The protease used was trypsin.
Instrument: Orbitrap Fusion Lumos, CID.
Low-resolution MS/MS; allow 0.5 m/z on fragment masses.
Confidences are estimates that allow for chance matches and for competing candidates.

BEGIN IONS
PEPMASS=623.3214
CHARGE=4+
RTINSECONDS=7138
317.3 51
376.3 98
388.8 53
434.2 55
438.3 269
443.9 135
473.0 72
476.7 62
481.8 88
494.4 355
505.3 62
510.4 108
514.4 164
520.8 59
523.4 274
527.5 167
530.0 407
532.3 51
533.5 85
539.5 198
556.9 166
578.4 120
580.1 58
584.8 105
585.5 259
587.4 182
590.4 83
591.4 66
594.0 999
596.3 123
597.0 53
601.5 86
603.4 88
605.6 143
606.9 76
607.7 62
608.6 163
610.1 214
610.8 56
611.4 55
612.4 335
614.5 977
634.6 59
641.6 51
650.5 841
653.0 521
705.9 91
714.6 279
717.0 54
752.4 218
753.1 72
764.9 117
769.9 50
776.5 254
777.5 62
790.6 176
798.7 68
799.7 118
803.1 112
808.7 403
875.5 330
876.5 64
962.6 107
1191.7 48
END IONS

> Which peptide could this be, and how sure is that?
(tmt)-NMDWVSTQLQATC(cam)NVHK(tmt) (secure, 99%)

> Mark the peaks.
m/z 376.3: y1
m/z 434.2: y9+++
m/z 443.9: y5++
m/z 494.4: y6++
m/z 510.4: y11+++
m/z 530.0: y7++
m/z 539.5: y12+++
m/z 587.4: b8-H2O++
m/z 590.4: b3
m/z 594.0: y8++
m/z 596.3: b8++
m/z 612.4: y3
m/z 634.6: y14+++
m/z 641.6: y9-H2O++
m/z 650.5: y9++
m/z 653.0: b9++
m/z 714.6: y10++
m/z 717.0: b10++
m/z 752.4: b11++
m/z 764.9: y11++
m/z 776.5: b4
m/z 777.5: b4 isotope
m/z 799.7: y12-H2O++
m/z 803.1: b12++
m/z 808.7: y12++
m/z 875.5: b5
m/z 876.5: b5 isotope
m/z 962.6: b6
m/z 1191.7: b8

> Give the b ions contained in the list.
b3, b4, b5, b6, b8, b9, b10, b11 and b12.

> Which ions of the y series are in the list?
y1, y3, y5, y6, y7, y8, y9, y10, y11, y12 and y14.

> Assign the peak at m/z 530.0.
m/z 530.0 is labelled y7++, which refers to the last 7 residues (ATCNVHK), charge 2+.

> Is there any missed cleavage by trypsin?
No site was missed.